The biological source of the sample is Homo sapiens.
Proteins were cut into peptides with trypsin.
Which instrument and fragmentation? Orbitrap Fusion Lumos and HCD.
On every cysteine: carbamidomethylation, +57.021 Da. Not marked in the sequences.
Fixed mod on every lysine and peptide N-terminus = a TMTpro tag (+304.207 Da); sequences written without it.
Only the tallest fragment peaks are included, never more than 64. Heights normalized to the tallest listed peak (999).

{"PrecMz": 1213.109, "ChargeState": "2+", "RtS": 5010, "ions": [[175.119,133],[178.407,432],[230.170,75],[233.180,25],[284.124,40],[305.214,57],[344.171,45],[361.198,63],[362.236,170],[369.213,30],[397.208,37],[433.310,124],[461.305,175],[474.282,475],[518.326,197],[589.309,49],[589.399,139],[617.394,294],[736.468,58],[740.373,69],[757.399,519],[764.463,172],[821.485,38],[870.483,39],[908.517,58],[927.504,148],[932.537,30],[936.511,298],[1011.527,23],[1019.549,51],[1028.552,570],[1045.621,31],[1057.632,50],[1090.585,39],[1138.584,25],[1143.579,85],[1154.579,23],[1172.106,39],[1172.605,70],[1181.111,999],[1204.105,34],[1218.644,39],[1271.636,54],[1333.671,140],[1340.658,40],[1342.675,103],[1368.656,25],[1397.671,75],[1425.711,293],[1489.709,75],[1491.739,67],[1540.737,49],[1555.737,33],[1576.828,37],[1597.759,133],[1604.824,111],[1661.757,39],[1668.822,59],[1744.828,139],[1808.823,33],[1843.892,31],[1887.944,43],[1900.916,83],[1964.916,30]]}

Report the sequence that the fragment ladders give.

The 2+ precursor ion, m/z 1213.109, has neutral mass 2424.203 Da.

Start at 19.018 (water plus a proton) and follow the y series from the C-terminus:
y1 175.119: +156.101 = R
y2 361.198: +186.079 = W
y3 474.282: +113.084 = L/I
y4 589.309: +115.027 = D
y6 757.399: +168.090 = a gap consistent with A + P
y7 870.483: +113.084 = L/I
y8 927.504: +57.021 = G
y9 1028.552: +101.048 = T
y10 1143.579: +115.027 = D
y11 1271.636: +128.057 = Q
y12 1342.675: +71.039 = A
y13 1489.709: +147.034 = M(+15.99)
y15 1661.757: +172.048 = a gap consistent with D + G
y16 1808.823: +147.066 = F
y(n) 1964.916: +156.093 = a gap consistent with R, or G + V
Last y ion to MH+: 460.29 = a gap consistent with R, or G + V, after taking off the terminal +304.21

The b-ion series, read from the N-terminus, with a start of 1.007 (one proton):
b1 362.236: +361.229 = G with the terminal +304.21
b2 461.305: +99.069 = V
b3 518.326: +57.021 = G
b4 617.394: +99.068 = V
b5 764.463: +147.069 = F
b6 821.485: +57.022 = G
b7 936.511: +115.026 = D
b9 1154.579: +218.068 = a gap consistent with A + M(+15.99), or M + S
b11 1397.671: +243.092 = a gap consistent with D + Q, or E + N, or G + W
b13 1555.737: +158.066 = a gap consistent with A + S, or G + T
b14 1668.822: +113.085 = L/I

Together the steps give GVGVFGDM(ox)AQDTGL[168.090 Da]DLWR, with each open stretch written as its mass. Mass does not tell L from I, so L stands for either.

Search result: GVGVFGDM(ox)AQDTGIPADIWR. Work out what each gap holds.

168.090 = PA (calculated 168.090)
Its calculated mass is 2424.207 Da, and the precursor gives 2424.203.

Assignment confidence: 0.99
Assignments:
175.119 y1
284.124 int. PAD
305.214 tag ion
344.171 y2-NH3
361.198 y2
362.236 b1
369.213 int. TGIP
397.208 int. IPAD
433.310 a2
461.305 b2
474.282 y3
518.326 b3
589.309 y4
589.399 a4
617.394 b4
736.468 a5
740.373 y6-NH3
757.399 y6
764.463 b5
821.485 b6
870.483 y7
908.517 a7
927.504 y8
936.511 b7
1011.527 y9-NH3
1019.549 b8-CH4SO
1028.552 y9
1090.585 b9-CH4SO
1143.579 y10
1154.579 b9
1181.111 precursor-CH4SO++
1204.105 precursor-H2O++
1218.644 b10-CH4SO
1271.636 y11
1333.671 b11-CH4SO
1342.675 y12
1397.671 b11
1425.711 y13-CH4SO
1489.709 y13
1491.739 b13-CH4SO
1540.737 y14-CH4SO
1555.737 b13
1597.759 y15-CH4SO
1604.824 b14-CH4SO
1661.757 y15
1668.822 b14
1744.828 y16-CH4SO
1808.823 y16
1843.892 y17-CH4SO
1887.944 b17-CH4SO
1900.916 y18-CH4SO
1964.916 y18